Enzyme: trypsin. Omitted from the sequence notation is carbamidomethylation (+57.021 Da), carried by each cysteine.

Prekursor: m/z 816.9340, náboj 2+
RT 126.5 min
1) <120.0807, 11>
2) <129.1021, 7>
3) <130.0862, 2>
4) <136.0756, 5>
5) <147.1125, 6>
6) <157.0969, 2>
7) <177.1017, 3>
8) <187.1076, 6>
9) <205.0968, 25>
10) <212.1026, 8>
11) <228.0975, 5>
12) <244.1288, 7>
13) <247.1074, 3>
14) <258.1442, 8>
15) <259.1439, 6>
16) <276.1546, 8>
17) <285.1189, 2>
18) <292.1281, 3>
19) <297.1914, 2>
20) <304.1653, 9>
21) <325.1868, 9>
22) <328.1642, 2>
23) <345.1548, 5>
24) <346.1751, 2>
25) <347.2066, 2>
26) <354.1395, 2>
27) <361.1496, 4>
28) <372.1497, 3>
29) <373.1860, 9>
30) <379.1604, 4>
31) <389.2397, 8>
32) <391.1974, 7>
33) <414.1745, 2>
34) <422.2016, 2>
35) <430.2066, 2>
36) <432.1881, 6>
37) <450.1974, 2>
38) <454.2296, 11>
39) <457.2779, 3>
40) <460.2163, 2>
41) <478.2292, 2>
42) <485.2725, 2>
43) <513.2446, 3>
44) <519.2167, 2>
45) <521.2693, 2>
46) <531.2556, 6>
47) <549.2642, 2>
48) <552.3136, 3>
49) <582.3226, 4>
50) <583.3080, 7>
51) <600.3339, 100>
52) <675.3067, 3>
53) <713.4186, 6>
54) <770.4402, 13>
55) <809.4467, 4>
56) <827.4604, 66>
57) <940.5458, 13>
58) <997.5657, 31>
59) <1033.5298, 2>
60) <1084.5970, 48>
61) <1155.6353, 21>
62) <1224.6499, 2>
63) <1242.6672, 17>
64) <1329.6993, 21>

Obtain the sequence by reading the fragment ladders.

A precursor at m/z 816.9340 with charge 2+ means a neutral mass of 1631.853 Da.

y series, reading in from the C-terminus, initial value water plus a proton (19.018):
y1 147.1125: +128.0947 = K
y2 276.1546: +129.0421 = E
y3 389.2397: +113.0851 = L/I
y5 600.3339: +211.0942 = a gap that fits N + P (order open)
y6 713.4186: +113.0847 = L/I
y7 770.4402: +57.0216 = G
y8 827.4604: +57.0202 = G
y9 940.5458: +113.0854 = L/I
y10 997.5657: +57.0199 = G
y11 1084.5970: +87.0313 = S
y12 1155.6353: +71.0383 = A
y13 1242.6672: +87.0319 = S
y14 1329.6993: +87.0321 = S
Mass difference, last y ion to MH+: 303.16 = a gap that fits F + R (order open)

b series, N-terminal residue first, counted from a proton (1.007):
b2 205.0968: +204.0895 = a gap that fits F + G (order open)
b3 304.1653: +99.0685 = V
b4 391.1974: +87.0321 = S
b5 478.2292: +87.0318 = S
b6 549.2642: +71.0350 = A
b? 1033.5298: +484.2656 = an open gap

These singly charged ions give only part of the sequence: [gap 204.0895]VSSASGLGGL[gap 211.0942]LEK. L is written for L/I.

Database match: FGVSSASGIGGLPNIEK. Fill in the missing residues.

FG accounts for the 204.0895 gap (calc. 204.090).
PN accounts for the 211.0942 gap (calc. 211.096).
Peptide mass: 1631.852 Da (calculated).

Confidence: 99%
Assigned peaks: 120.08 = Imm-F, 129.10 = y1-H2O, 130.09 = y1-NH3, 147.11 = y1, 157.10 = internal GV, 177.10 = a2, 187.11 = internal VS, 205.10 = b2, 212.10 = internal PN, 244.13 = internal GVS, 258.14 = y2-H2O, 276.15 = y2, 304.17 = b3, 325.19 = internal LPN, 373.19 = b4-H2O, 389.24 = y3, 391.20 = b4, 454.23 = internal PNIE, 460.22 = b5-H2O, 478.23 = b5, 485.27 = y4-H2O, 521.27 = a6, 531.26 = b6-H2O, 549.26 = b6, 582.32 = y5-H2O, 583.31 = y5-NH3, 600.33 = y5, 675.31 = b8-H2O, 713.42 = y6, 770.44 = y7, 809.45 = y8-H2O, 827.46 = y8, 940.55 = y9, 997.57 = y10, 1033.53 = b12, 1084.60 = y11, 1155.64 = y12, 1224.65 = y13-H2O, 1242.67 = y13, 1329.70 = y14